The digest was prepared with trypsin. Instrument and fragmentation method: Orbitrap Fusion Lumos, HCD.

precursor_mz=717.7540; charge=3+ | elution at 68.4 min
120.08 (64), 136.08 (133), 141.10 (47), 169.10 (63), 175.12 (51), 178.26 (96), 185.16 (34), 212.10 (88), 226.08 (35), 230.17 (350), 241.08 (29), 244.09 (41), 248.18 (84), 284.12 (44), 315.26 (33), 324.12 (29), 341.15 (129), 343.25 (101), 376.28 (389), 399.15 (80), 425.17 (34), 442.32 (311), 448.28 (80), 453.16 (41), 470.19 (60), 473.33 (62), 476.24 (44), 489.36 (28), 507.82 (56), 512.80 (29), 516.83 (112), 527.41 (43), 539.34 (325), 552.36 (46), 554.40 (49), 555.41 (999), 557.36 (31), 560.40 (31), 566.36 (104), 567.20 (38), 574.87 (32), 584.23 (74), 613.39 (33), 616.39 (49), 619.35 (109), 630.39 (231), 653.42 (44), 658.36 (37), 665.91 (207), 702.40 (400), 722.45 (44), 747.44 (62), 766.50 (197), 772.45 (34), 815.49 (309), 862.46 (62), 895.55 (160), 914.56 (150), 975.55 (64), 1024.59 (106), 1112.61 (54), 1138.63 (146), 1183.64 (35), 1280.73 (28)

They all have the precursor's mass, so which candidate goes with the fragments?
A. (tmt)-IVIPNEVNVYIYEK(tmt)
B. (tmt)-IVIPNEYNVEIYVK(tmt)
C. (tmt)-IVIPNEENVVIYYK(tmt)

C.

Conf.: 99%
Interpreted peaks: 136.08: Imm-Y, 212.10: internal PN, 226.08: internal NE-H2O, 230.17: tag ion, 244.09: internal NE, 315.26: a(1), 341.15: internal PNE, 343.25: b(1), 376.28: y(1), 442.32: b(2), 470.19: internal PNEE, 527.41: a(3), 539.34: y(2), 555.41: b(3), 584.23: internal PNEEN, 702.40: y(3), 766.50: b(5), 815.49: y(4), 895.55: b(6), 914.56: y(5), 1024.59: b(7), 1138.63: b(8)
Likely interfering peptide: (tmt)-K(tmt)GSITSVQAIYVPADDLTDPAPATTFAHLDATTVLSR (6+), giving 175.12: y(1), 747.44: y(7), 862.46: y(8), 975.55: y(9), 1112.61: y(10), 1183.64: y(11)